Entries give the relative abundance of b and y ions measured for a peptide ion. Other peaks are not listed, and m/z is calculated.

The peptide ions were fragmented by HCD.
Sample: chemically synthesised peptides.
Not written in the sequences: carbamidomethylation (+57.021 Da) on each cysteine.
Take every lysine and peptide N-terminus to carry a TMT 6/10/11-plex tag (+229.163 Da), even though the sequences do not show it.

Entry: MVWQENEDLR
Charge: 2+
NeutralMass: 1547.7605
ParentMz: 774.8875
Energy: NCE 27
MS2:
175.1190 | 1100 "y1"; 288.2030 | 10000 "y2";
361.2107 | 1801 "b1"; 403.2299 | 400 "y3";
460.2791 | 1700 "b2"; 903.4596 | 800 "b5";
1017.5025 | 100 "b6"; 1089.4960 | 700 "y8";
1146.5452 | 200 "b7"; 1188.5643 | 600 "y9";
1261.5720 | 2900 "b8"; 1374.6561 | 200 "b9"

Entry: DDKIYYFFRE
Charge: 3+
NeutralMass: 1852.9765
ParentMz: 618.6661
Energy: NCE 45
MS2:
148.0604 | 500 "y1"; 226.1186 | 200 "y3^2+";
304.1616 | 1200 "y2"; 345.1971 | 3501 "b1";
409.2446 | 3701 "b3^2+"; 451.2299 | 500 "y3";
460.2241 | 6001 "b2"; 465.7867 | 6899 "b4^2+";
547.3184 | 10000 "b5^2+"; 598.2984 | 900 "y4";
628.8500 | 3899 "b6^2+"; 697.8871 | 1000 "y8^2+";
702.3842 | 800 "b7^2+"; 755.4006 | 900 "y9^2+";
761.3617 | 900 "y5"; 775.9184 | 700 "b8^2+";
924.4250 | 1300 "y6"; 1037.5090 | 700 "y7";
1093.6294 | 500 "b5"

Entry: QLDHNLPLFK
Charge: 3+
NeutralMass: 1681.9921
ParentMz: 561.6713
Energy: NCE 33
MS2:
358.2288 | 100 "b1"; 362.2030 | 3101 "b4^2+";
367.2441 | 1300 "y4^2+"; 376.2757 | 900 "y1";
419.2245 | 10000 "b5^2+"; 471.3128 | 100 "b2";
475.7665 | 2100 "b6^2+"; 523.3442 | 2100 "y2";
586.3398 | 1100 "b3"; 636.4282 | 900 "y3";
723.3987 | 600 "b4"; 733.4810 | 5098 "y4";
837.4417 | 500 "b5"; 846.5651 | 300 "y5";
950.5257 | 500 "b6"

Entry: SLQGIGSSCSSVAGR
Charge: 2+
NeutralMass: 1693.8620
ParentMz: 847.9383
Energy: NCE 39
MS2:
175.1190 | 3999 "y1"; 232.1404 | 1000 "y2";
303.1775 | 2100 "y3"; 317.2022 | 10000 "b1";
402.2459 | 600 "y4"; 430.2863 | 5098 "b2";
489.2780 | 1200 "y5"; 558.3448 | 5698 "b3";
576.3100 | 1400 "y6"; 615.3663 | 6802 "b4";
728.4504 | 3799 "b5"; 736.3406 | 800 "y7";
785.4719 | 1899 "b6"; 823.3727 | 900 "y8";
872.5039 | 1400 "b7"; 910.4047 | 800 "y9";
959.5359 | 1000 "b8"; 967.4261 | 4099 "y10";
1080.5103 | 900 "y11"; 1137.5317 | 3301 "y12";
1206.5986 | 300 "b10"; 1265.5903 | 1801 "y13";
1293.6306 | 600 "b11"; 1378.6743 | 1000 "y14";
1392.6991 | 200 "b12"; 1520.7576 | 500 "b14"

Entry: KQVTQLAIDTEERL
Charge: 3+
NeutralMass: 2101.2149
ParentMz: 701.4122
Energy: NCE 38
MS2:
132.1019 | 300 "y1"; 288.2030 | 2300 "y2";
294.2177 | 1700 "b1^2+"; 358.2470 | 4600 "b2^2+";
407.7812 | 3301 "b3^2+"; 417.2456 | 3799 "y3";
458.3050 | 4299 "b4^2+"; 522.3343 | 10000 "b5^2+";
546.2882 | 300 "y4"; 578.8763 | 4700 "b6^2+";
587.4281 | 1700 "b1"; 614.3949 | 6802 "b7^2+";
647.3359 | 5601 "y5"; 670.9370 | 1200 "b8^2+";
715.4867 | 700 "b2"; 728.4504 | 2900 "b9^2+";
762.3629 | 2600 "y6"; 778.9742 | 300 "b10^2+";
814.5551 | 800 "b3"; 843.4955 | 400 "b11^2+";
875.4469 | 1500 "y7"; 908.0168 | 400 "b12^2+";
915.6028 | 500 "b4"; 946.4840 | 3000 "y8";
1043.6614 | 500 "b5"; 1059.5681 | 1100 "y9";
1187.6266 | 300 "y10"; 1227.7825 | 400 "b7";
1288.6743 | 600 "y11"; 1387.7427 | 300 "y12"

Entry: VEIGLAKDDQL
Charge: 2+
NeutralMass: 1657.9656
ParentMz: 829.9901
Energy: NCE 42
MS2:
329.2386 | 5400 "b1"; 458.2812 | 10000 "b2";
571.3653 | 2200 "b3"; 585.3865 | 500 "b7^2+";
628.3867 | 3601 "b4"; 642.9000 | 1200 "b8^2+";
700.4135 | 2400 "b9^2+"; 741.4708 | 1899 "b5";
764.4427 | 300 "b10^2+"; 812.5079 | 1300 "b6";
847.4723 | 900 "y5"; 918.5094 | 900 "y6";
1031.5934 | 300 "y7"; 1088.6149 | 1200 "y8";
1201.6990 | 400 "y9"; 1330.7416 | 400 "y10"